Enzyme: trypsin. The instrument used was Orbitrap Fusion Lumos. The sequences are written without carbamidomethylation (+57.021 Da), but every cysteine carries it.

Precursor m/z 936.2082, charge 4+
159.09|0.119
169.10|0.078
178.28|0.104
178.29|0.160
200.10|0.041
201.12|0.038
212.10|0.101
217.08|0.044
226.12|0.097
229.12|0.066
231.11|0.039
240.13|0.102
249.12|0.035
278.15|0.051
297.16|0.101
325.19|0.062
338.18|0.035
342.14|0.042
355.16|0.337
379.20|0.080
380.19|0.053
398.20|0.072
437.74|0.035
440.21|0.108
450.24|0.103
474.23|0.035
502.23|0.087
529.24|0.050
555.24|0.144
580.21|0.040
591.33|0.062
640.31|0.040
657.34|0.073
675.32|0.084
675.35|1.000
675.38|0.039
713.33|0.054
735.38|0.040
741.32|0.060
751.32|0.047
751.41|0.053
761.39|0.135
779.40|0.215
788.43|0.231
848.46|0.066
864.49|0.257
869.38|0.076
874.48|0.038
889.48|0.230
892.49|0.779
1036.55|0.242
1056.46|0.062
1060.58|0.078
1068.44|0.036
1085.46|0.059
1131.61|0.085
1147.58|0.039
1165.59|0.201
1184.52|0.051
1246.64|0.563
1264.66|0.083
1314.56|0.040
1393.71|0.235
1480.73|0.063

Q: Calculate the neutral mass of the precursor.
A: Take the m/z, subtract 1.00728, multiply what remains by 4, and you get 3740.804 Da.

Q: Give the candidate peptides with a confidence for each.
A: SRFSLSTLPAADFPNLDDWQSEVEFTLPQATMK (99%)

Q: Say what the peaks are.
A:
159.09 → imm(W)
169.10 → internal-PA
200.10 → internal-QA
201.12 → internal-SL
212.10 → internal-PN
217.08 → internal-SE
226.12 → internal-PQ
229.12 → internal-LD
231.11 → b4-17(2+)
240.13 → internal-PAA
249.12 → internal-FT
278.15 → y2
297.16 → internal-PQA
325.19 → internal-PNL
338.18 → y6(2+)
355.16 → internal-PAAD
379.20 → y3
398.20 → internal-PQAT
437.74 → b8-18(2+)
440.21 → internal-PNLD
450.24 → y4
502.23 → internal-PAADF
529.24 → internal-PQATM
555.24 → internal-PNLDD
591.33 → b5
657.34 → y6-18
675.35 → y6
741.32 → internal-PNLDDW
751.41 → a7
761.39 → b7-18
779.40 → b7
788.43 → y7
864.49 → a8
874.48 → b8-18
889.48 → y8
892.49 → b8
1036.55 → y9
1060.58 → b10
1131.61 → b11
1147.58 → y10-18
1165.59 → y10
1246.64 → b12
1264.66 → y11
1393.71 → b13
1480.73 → y13